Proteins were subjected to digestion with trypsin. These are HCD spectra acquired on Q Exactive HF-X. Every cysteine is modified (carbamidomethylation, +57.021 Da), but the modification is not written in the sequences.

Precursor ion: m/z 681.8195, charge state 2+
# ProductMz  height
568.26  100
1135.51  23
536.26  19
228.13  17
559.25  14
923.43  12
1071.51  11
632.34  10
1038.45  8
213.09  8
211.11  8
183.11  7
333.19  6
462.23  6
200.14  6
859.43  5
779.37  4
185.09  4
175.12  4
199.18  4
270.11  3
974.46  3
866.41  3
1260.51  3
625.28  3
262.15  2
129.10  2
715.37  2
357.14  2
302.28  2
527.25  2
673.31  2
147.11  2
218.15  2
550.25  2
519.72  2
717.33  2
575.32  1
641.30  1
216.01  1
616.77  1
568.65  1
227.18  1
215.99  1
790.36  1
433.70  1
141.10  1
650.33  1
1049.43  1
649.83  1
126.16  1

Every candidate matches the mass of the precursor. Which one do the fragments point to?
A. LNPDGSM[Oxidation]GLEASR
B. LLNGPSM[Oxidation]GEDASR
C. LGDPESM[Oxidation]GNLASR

Option A: LNPDGSM[Oxidation]GLEASR. Number of matched b and y ions: 16 for A, 5 for B and 4 for C.

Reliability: 0.99
Peak labels: 175.12 -> y1 +R | 262.15 -> y2 +S | 333.19 -> y3 +A | 462.23 -> y4 +E | 575.32 -> y5 +L | 632.34 -> y6 +G | 779.37 -> y7 +M[Oxidation] | 866.41 -> y8 +S | 433.70 -> y8++ | 923.43 -> y9 +G | 1038.45 -> y10 +D | 519.72 -> y10++ | 1135.51 -> y11 +P | 568.26 -> y11++ | 625.28 -> y12++ +N | 228.13 -> b2 +LN | 715.37 -> y7-CH4SO | 859.43 -> y9-CH4SO | 974.46 -> y10-CH4SO | 1071.51 -> y11-CH4SO | 536.26 -> y11-CH4SO++ | 559.25 -> y11-H2O++ | 616.77 -> y12-NH3++ | 211.11 -> b2-NH3 | 200.14 -> a2 | 673.31 -> precursor-NH3++ | 185.09 -> int. PD-CO | 213.09 -> int. PD | 270.11 -> int. PDG | 357.14 -> int. PDGS